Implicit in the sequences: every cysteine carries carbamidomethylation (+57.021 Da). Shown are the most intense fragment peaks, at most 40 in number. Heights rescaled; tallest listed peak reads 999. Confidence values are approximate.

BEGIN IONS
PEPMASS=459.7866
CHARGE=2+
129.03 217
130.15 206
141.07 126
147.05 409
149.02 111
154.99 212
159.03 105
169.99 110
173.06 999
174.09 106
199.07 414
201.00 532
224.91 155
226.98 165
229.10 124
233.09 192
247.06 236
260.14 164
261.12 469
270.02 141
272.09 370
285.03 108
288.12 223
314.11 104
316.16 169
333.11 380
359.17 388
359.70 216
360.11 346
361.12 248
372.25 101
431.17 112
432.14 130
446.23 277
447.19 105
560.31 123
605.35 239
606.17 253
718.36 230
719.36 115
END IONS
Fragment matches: y1 (147.05), y2 (260.14), y3 (359.17), y5 (605.35), y6 (718.36), y6²⁺ (359.70), b2 (201.00), b3 (314.11), b5 (560.31), y1-H2O (129.03), a2 (173.06), y6 isotope (719.36)
Candidate peptides:
1) AELFVVLK (very high, 99%)
Modified residues: none | Formula: C45H75N9O11 | Theoretical neutral mass: 917.5586 Da | Precursor error: +0.0 ppm | Backbone bonds with an ion: 5 of 7 | Organism: Trichodesmium erythraeum | Precursor neutral mass: 917.559 Da

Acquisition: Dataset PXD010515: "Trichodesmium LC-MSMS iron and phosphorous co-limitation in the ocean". Taxon: Trichodesmium erythraeum IMS101. Conditions of this sample: strain: IMS101. Proteins were subjected to digestion with trypsin. Data were collected on Orbitrap Fusion. Fragment m/z values are accurate only to about 0.5.